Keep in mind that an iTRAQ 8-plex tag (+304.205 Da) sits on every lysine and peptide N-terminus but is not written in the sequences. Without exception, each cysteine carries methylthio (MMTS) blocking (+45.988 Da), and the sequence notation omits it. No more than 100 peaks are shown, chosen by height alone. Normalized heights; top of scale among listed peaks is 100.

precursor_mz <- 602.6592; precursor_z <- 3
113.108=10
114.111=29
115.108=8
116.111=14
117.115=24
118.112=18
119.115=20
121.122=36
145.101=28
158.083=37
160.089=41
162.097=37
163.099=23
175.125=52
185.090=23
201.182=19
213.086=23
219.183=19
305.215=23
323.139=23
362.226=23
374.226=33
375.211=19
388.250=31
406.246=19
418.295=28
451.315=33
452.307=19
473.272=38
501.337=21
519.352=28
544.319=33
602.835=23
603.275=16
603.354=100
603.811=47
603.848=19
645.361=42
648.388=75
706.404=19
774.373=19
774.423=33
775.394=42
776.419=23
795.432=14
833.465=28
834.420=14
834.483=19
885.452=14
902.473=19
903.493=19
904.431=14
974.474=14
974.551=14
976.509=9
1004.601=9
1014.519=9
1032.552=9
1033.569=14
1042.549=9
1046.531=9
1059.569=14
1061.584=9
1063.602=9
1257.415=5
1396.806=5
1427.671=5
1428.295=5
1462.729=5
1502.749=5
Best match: TLEGQAQETAVAQR
Assignment confidence: 99%
Elemental formula: C68[13C]7H128N23[15N]O27
Monoisotopic mass: 1804.9586 Da
Share of listed intensity explained: 32%
Protein: Protein AHNAK2 (AHNAK2, Q8IVF2)
Protein's organism: Homo sapiens
Residues the ladder does not order: T1-L2, G4-Q5, A10-R14
Interpreted peaks: tag reporter at 113.108, tag reporter at 114.111, tag reporter at 115.108, tag reporter at 116.111, tag reporter at 117.115, tag reporter at 118.112, tag reporter at 119.115, tag reporter at 121.122, tag ion at 305.215, b2-H2O at 501.337, b2 at 519.352, y5 at 544.319, y6 at 645.361, b3 at 648.388, y7 at 774.423, b5 at 833.465, y8-NH3 at 885.452, y8 at 902.473, precursor++ at 903.493, b7 at 1032.552

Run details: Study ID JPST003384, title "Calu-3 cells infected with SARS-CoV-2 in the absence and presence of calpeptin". Derived from Homo sapiens. Sample details: strain: Calu-3; material: cells. The digestion used trypsin. Acquired on TripleTOF 5600.